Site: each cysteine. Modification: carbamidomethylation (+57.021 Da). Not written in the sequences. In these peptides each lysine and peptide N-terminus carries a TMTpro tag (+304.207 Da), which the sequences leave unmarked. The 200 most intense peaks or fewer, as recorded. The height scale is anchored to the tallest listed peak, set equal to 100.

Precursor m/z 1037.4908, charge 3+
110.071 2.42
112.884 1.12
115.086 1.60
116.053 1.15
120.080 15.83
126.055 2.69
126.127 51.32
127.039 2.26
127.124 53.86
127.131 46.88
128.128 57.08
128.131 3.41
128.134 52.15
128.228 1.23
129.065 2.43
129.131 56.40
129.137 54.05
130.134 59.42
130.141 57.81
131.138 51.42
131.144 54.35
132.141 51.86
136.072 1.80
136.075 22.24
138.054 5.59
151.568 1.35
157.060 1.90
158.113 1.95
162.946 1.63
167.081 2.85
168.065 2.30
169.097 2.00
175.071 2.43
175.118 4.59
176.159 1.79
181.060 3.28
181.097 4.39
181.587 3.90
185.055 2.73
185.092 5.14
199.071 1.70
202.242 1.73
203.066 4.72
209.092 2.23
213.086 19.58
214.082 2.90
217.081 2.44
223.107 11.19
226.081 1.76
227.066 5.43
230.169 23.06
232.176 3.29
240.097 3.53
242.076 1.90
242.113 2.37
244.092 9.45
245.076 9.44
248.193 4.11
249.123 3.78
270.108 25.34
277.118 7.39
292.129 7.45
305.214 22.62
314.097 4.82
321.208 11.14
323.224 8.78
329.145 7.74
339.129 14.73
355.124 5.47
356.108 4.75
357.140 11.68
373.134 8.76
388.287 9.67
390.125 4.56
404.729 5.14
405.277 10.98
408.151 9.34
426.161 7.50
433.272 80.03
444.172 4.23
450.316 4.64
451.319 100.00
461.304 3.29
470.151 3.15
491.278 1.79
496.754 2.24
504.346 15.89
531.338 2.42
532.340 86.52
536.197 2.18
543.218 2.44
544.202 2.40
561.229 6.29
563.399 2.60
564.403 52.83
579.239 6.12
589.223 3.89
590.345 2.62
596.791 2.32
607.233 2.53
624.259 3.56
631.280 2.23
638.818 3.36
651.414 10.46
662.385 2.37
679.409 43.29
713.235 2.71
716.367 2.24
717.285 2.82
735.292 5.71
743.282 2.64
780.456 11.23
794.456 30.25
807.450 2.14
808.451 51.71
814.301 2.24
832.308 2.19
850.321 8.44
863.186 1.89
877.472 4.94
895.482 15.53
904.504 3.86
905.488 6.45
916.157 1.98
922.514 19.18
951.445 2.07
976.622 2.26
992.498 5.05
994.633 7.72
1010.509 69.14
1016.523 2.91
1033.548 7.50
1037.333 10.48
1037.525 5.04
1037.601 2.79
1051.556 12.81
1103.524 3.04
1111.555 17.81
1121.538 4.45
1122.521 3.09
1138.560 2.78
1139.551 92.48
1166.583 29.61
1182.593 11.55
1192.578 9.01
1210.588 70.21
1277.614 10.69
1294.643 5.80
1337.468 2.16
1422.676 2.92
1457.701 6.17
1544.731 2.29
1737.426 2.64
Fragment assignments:
* 120.08 = imm. F
* 126.13 = tag reporter
* 127.12 = tag reporter
* 127.13 = tag reporter
* 128.13 = tag reporter
* 128.13 = tag reporter
* 128.13 = tag reporter
* 129.13 = tag reporter
* 129.14 = tag reporter
* 130.13 = tag reporter
* 130.14 = tag reporter
* 131.14 = tag reporter
* 131.14 = tag reporter
* 132.14 = tag reporter
* 136.08 = imm. Y
* 157.06 = int SS-H2O
* 169.10 = int AP
* 175.07 = int SS
* 185.06 = int SD-H2O
* 185.09 = int PD-CO
* 199.07 = int ES-H2O
* 203.07 = int SD
* 213.09 = int PD
* 217.08 = int ES
* 227.07 = int DE-H2O
* 244.09 = int QD
* 245.08 = int DE
* 249.12 = int FE-CO
* 270.11 = int PDG
* 277.12 = int FE
* 292.13 = int YQ
* 305.21 = cleaved tag
* 355.12 = int QDE-H2O
* 357.14 = int PDGS
* 373.13 = int QDE
* 405.28 = a(1)
* 433.27 = b(1)
* 444.17 = int PDGSS
* 451.32 = y(1)
* 504.35 = a(2)
* 532.34 = b(2)
* 536.20 = int YQDE
* 564.40 = y(2)
* 607.23 = int PDGSSY
* 638.82 = y(8)-H2O²⁺
* 651.41 = a(3)
* 662.39 = b(3)-NH3
* 679.41 = b(3)
* 780.46 = a(4)
* 794.46 = y(4)
* 808.45 = b(4)
* 877.47 = b(5)-H2O
* 895.48 = b(5)
* 904.50 = y(5)-H2O
* 905.49 = y(5)-NH3
* 922.51 = y(5)
* 992.50 = b(6)-H2O
* 1010.51 = b(6)
* 1033.55 = y(6)-H2O
* 1051.56 = y(6)
* 1111.56 = a(7)
* 1121.54 = b(7)-H2O
* 1122.52 = b(7)-NH3
* 1139.55 = b(7)
* 1166.58 = y(7)
* 1182.59 = a(8)
* 1192.58 = b(8)-H2O
* 1210.59 = b(8)
* 1277.61 = y(8)-NH3
* 1294.64 = y(8)
* 1422.68 = b(10)
* 1457.70 = y(9)
* 1544.73 = y(10)
Peptide call: QVFESDEAPDGSSYQDEQDDLK, probability 0.99
Chemical formula: C120[13C]14H202N28[15N]4O52; Mass error: +0.3 ppm; Intensity explained: 84%; Organism: Mus musculus; Measured neutral mass: 3109.451 Da

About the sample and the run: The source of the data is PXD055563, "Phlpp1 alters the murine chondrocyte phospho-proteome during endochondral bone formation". The sample originates from Mus musculus. Experimental condition: material: chondrocytes; extract: total protein (unenriched); fraction: 09. The peptides come from proteins digested with trypsin. Instrument for these spectra: Orbitrap Fusion Lumos.